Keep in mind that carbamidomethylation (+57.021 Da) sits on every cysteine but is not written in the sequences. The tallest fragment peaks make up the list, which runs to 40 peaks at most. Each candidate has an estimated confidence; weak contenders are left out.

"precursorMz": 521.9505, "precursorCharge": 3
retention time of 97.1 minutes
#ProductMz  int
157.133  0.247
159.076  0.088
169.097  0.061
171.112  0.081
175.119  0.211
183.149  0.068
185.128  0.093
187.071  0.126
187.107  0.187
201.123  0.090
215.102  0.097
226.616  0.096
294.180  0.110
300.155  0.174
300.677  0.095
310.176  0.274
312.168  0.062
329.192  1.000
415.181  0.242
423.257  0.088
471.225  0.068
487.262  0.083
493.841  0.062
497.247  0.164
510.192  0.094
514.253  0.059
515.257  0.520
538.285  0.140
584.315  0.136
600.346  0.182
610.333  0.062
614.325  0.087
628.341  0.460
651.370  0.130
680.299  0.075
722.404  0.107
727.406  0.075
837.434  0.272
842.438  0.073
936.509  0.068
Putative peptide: ERQTLVDALDIYK
How sure: almost certain, 99%
Close rivals: nothing close
Molecular formula: C69H114N18O23; Monoisotopic mass: 1562.8304 Da; Share of listed intensity explained: 49%; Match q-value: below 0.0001; Taxon: Ruegeria pomeroyi; Neutral mass: 1562.830 Da
Identified fragments: {"300.155": "int DAL", "310.176": "y2", "415.181": "int DALD", "423.257": "y3", "487.262": "a4", "497.247": "b4-H2O", "515.257": "b4", "538.285": "y4", "600.346": "a5", "610.333": "b5-H2O", "628.341": "b5", "651.370": "y5", "722.404": "y6", "727.406": "b6", "837.434": "y7", "842.438": "b7", "936.509": "y8"}

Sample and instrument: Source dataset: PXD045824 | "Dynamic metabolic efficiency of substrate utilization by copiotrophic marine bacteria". The study's record names Alteromonas macleodii and Ruegeria pomeroyi DSS-3. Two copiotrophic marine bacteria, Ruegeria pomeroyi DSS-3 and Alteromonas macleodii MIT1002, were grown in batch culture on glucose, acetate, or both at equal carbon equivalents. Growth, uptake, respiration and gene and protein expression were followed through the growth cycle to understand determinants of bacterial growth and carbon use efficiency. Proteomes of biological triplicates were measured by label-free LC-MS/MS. Sample conditions: strain: DSS-3; material: cells; medium: acetate. The digest was prepared with trypsin. Acquired on Orbitrap Fusion.